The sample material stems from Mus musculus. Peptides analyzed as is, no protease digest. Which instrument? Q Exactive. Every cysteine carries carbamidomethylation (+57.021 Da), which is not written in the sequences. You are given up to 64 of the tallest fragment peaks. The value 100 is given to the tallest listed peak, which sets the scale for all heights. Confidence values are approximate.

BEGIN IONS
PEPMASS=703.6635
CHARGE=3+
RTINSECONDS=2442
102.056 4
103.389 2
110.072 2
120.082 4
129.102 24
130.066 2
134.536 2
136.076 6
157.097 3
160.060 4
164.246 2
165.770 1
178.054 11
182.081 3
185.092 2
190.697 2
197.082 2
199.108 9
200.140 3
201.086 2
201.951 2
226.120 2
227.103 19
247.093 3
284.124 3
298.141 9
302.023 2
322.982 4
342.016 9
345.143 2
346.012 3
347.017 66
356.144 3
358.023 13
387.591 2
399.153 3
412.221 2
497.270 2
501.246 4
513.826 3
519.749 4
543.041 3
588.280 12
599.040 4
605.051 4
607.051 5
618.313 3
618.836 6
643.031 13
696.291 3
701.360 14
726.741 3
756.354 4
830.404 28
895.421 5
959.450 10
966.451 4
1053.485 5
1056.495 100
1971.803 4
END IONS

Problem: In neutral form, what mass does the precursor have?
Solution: The m/z less the proton mass (1.00728), all multiplied by 3, is 2107.969 Da.

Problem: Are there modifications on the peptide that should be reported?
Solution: No, there is none to report.

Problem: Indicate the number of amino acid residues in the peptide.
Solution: Length: 19 residues.

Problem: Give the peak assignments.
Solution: 182.081 = y1, 345.143 = y2, 501.246 = y3, 588.280 = y4, 701.360 = y5, 830.404 = y6, 959.450 = y7, 1056.495 = y8, 200.140 = b2, 497.270 = b5, 895.421 = b9, 966.451 = b10, 1053.485 = b11, 519.749 = y8-H2O++, 696.291 = b14-NH3++, 157.097 = SP-CO internal, 185.092 = SP internal, 199.108 = PE-CO internal, 201.086 = EA internal, 226.120 = APG internal, 227.103 = PE internal, 284.124 = PGE internal, 298.141 = PEA internal, 356.144 = PEE internal, 399.153 = PGED internal, 102.056 = E immonium, 136.076 = Y immonium

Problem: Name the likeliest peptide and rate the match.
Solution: AKPEAPGEDASPEELSRYY
Assignment confidence: 0.99

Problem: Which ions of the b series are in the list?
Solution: b2, b5, b9, b10 and b11.

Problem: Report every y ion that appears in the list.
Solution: y1, y2, y3, y4, y5, y6, y7 and y8.

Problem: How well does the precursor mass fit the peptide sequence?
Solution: The mass error is -0.5 ppm, as the calculated m/z is 703.6639.